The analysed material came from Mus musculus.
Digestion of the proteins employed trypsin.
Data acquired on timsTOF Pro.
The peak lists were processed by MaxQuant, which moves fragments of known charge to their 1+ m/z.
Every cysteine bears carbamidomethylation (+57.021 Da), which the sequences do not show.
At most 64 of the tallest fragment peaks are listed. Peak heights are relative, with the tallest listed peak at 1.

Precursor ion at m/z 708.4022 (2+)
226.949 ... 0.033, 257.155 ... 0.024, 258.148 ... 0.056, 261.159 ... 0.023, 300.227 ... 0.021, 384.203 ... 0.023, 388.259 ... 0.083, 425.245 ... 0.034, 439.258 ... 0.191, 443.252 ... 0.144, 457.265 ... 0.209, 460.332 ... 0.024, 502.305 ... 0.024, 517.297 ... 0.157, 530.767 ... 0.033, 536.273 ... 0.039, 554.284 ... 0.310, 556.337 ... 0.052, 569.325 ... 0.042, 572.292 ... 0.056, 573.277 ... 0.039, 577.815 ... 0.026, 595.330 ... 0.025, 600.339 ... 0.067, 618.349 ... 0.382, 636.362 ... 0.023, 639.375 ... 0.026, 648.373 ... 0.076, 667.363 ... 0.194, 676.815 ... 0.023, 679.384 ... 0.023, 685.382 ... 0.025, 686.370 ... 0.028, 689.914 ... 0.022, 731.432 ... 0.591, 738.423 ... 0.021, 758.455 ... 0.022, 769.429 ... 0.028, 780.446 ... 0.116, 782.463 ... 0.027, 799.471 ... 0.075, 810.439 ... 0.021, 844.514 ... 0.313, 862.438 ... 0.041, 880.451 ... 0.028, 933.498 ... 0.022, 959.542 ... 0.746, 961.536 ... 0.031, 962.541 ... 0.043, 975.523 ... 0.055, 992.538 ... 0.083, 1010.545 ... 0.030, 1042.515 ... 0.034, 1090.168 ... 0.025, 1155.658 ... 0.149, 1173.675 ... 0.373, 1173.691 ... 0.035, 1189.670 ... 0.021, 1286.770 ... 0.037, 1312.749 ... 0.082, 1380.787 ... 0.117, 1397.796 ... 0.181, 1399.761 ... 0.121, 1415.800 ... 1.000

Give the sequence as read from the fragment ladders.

The precursor, m/z 708.4022 with charge state 2+, has neutral mass 1414.790 Da.

In the y series, reading runs from the C-terminus and begins at water plus a proton (19.018):
y 388.259: +369.241 = residues left unassigned
y 517.297: +129.038 = E
y 618.349: +101.052 = T
y 731.432: +113.083 = L/I
y 844.514: +113.082 = L/I
y 959.542: +115.028 = D
y 1173.675: +214.133 = possibly L/I + T
y 1286.770: +113.095 = L/I
What is left from the last y ion to MH+: 129.03 = E

For the b series, read from the N-terminus and start from a proton (1.007):
b 457.265: +456.258 = residues left unassigned
b 572.292: +115.027 = D
b 685.382: +113.090 = L/I

Reading, N- to C-terminus: EL<214.133>DLLTE<369.241> (unresolved stretches are given as masses). Each L may be isoleucine.

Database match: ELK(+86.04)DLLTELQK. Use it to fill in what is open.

The gap of 214.133 is K(+86.04), calculated 214.132.
The gap of 369.241 is LQK, calculated 369.238.
The whole peptide comes to 1414.792 Da, against 1414.790 measured.

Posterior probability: 90%
What each peak is: 1415.800 -> precursor+ | 959.542 -> y(8)+ | 731.432 -> y(6)+ | 618.349 -> y(5)+ | 1173.675 -> y(9)+ | 844.514 -> y(7)+ | 554.284 -> b(4)-H2O+ | 457.265 -> b(3)+ | 667.363 -> b(5)-H2O+ | 439.258 -> b(3)-H2O+ | 517.297 -> y(4)+ | 1155.658 -> y(9)-H2O+ | 443.252 -> int. LK(+86.04)D | 780.446 -> b(6)-H2O+ | 388.259 -> y(3)+ | 600.339 -> y(5)-H2O+ | 258.148 -> y(2)-NH3+ | 572.292 -> b(4)+ | 556.337 -> int. LK(+86.04)DL | 1286.770 -> y(10)+ | 1010.545 -> b(8)-H2O+ | 685.382 -> b(5)+